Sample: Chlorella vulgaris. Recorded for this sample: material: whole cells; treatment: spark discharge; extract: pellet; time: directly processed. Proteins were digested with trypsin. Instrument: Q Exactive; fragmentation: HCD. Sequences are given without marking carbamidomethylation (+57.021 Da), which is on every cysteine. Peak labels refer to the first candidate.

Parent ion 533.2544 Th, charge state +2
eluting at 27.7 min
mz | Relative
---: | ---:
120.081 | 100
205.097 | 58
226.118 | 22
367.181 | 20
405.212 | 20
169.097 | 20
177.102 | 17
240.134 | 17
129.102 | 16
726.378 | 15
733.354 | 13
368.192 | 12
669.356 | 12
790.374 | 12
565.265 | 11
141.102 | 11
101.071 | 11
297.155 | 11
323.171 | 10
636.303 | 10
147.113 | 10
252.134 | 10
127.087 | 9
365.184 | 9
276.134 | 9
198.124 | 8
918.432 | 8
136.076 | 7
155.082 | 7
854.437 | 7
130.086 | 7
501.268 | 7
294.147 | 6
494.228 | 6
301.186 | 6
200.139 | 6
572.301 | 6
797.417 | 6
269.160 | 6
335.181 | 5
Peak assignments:
immonium F 120.08
internal-GP-CO 127.09
y1-H2O 129.10
y1-NH3 130.09
internal-PA-CO 141.10
y1 147.11
internal-GP 155.08
internal-PA 169.10
a2 177.10
b2 205.10
internal-AGP 226.12
internal-PAA 240.13
b3 276.13
y2 294.15
internal-AGPA 297.16
y3-CH4SO 301.19
y7-CH4SO^2 335.18
y3 365.18
y7^2 367.18
y4 494.23
y5-CH4SO 501.27
y5 565.27
y6-CH4SO 572.30
y6 636.30
y7-CH4SO 669.36
y8-CH4SO 726.38
y7 733.35
y8 790.37
y9-CH4SO 797.42
y10-CH4SO 854.44
y10 918.43
Top hit: FGAGPAAEAM[Oxidation]K [0.99]
PTMs: oxidation on M10
Chemical formula: C46H72N12O15S
Calculated monoisotopic mass: 1064.4961 Da
Matched intensity: 84%
Cleavages seen: 10 of 10
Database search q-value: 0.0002
Protein: SAP domain-containing protein (D9Q98_005009, A0A9D4TPL9)
Species: Chlorella vulgaris
Residues whose order the peaks leave open: none